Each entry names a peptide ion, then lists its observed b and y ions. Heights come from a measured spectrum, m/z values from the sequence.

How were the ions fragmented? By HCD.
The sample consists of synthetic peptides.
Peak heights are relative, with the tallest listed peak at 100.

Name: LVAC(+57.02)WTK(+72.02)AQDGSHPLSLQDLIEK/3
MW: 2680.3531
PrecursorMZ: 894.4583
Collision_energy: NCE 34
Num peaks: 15
147.113 53 y1
213.160 91 b2
276.155 33 y2
284.197 30 b3
373.208 14 y6++
389.239 18 y3
502.324 29 y4
718.891 13 y13++
875.952 63 y16++
945.525 27 y8
976.010 45 y17++
1026.534 59 y18++
1119.574 38 y19++
1155.662 100 y10
1436.774 23 y13

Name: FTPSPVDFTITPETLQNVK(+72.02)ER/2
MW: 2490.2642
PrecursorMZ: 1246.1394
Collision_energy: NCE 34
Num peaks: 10
175.119 30 y1
249.123 10 b2
504.278 8 y3
1059.579 12 y8
1285.675 100 y10
1386.722 58 y11
1499.806 33 y12
1600.854 33 y13
1747.922 13 y14
1862.949 9 y15

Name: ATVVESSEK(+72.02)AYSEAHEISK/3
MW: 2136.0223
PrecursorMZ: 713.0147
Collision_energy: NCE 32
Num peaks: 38
147.113 50 y1
173.092 80 b2
234.145 52 y2
272.160 64 b3
342.687 1 y6++
347.229 25 y3
371.229 28 b4
450.725 5 y8++
476.271 23 y4
502.251 2 b9++
532.256 9 y9++
537.769 8 b10++
567.775 3 y10++
587.304 2 b6
613.330 34 y5
619.301 2 b11++
667.833 20 y11++
674.336 2 b7
684.367 29 y6
732.354 16 y12++
775.870 27 y13++
803.378 12 b8
813.410 52 y7
819.386 71 y14++
831.386 2 b15++
883.908 56 y15++
895.908 3 b16++
900.442 100 y8
933.442 84 y16++
982.976 13 y17++
1063.505 92 y9
1134.543 91 y10
1334.659 26 y11
1463.701 6 y12
1550.733 2 y13
1637.765 1 y14
1766.808 1 y15
1865.876 3 y16

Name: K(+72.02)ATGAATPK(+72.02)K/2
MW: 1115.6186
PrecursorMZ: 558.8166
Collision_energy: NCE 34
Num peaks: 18
147.113 14 y1
272.160 33 b2
337.179 1 b7++
347.229 11 y2
373.208 24 b3
423.240 1 y8++
430.230 2 b4
444.282 100 y3
458.759 11 y9++
501.267 3 b5
545.329 16 y4
572.304 2 b6
616.366 13 y5
673.352 2 b7
687.404 10 y6
744.425 30 y7
845.473 71 y8
916.510 49 y9

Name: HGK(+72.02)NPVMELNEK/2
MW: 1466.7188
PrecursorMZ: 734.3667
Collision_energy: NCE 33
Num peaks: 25
147.113 61 y1
195.088 85 b2
276.155 29 y2
353.188 21 b6++
390.198 51 y3
395.204 43 b3
418.708 14 b7++
483.229 10 b8++
503.282 42 y4
509.247 98 b4
537.268 6 y9++
606.299 8 b5
632.325 34 y5
705.368 55 b6
763.365 33 y6
836.408 46 b7
862.434 9 y7
959.487 79 y8
965.451 100 b8
1073.530 44 y9
1078.535 41 b9
1192.578 21 b10
1273.646 29 y10
1321.620 22 b11
1330.667 53 y11

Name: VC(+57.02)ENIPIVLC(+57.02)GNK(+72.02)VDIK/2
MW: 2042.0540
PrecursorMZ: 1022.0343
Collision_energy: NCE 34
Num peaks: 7
147.113 55 y1
260.197 50 y2
375.224 44 y3
474.292 45 y4
674.408 31 y5
788.451 17 y6
845.473 100 y7

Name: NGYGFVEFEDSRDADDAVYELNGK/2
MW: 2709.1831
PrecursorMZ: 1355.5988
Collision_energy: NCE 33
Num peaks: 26
147.113 15 y1
172.072 35 b2
204.134 56 y2
318.177 100 y3
335.135 43 b3
392.156 27 b4
431.261 84 y4
539.225 6 b5
560.304 41 y5
723.367 55 y6
822.436 8 y7
893.473 20 y8
909.366 14 b16++
944.885 14 b17++
1008.500 9 y9
1188.535 7 y21++
1194.564 9 y11
1516.634 16 b13
1552.724 20 y14
1667.751 8 y15
1702.698 29 b15
1796.793 9 y16
1817.725 45 b16
1888.762 17 b17
1943.862 8 y17
1987.830 17 b18

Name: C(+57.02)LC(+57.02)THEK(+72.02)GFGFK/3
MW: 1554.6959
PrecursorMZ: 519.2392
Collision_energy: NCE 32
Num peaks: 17
147.113 100 y1
294.181 25 y2
351.203 48 y3
442.729 1 y7++
498.271 20 y4
501.213 1 b7++
511.259 81 y8++
555.293 55 y5
561.783 78 y9++
698.340 4 y11++
755.409 43 y6
884.451 57 y7
1001.418 5 b7
1021.510 23 y8
1122.558 11 y9
1205.508 1 b9
1282.589 1 y10

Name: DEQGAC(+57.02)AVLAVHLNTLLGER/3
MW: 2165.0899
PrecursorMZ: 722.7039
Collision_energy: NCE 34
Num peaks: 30
175.119 23 y1
181.095 1 y3++
245.077 43 b2
294.179 1 y5++
304.162 2 y2
361.183 14 y3
373.135 15 b3
430.157 13 b4
474.267 11 y4
501.194 5 b5
526.796 40 y9++
576.330 9 y10++
587.351 8 y5
611.849 16 y11++
668.391 28 y12++
688.399 12 y6
717.925 17 y13++
753.444 18 y14++
802.442 53 y7
833.459 22 y15++
868.977 11 y16++
897.488 20 y17++
915.526 62 y8
961.517 2 y18++
1052.585 100 y9
1151.653 49 y10
1222.690 60 y11
1335.774 46 y12
1434.843 12 y13
1505.880 3 y14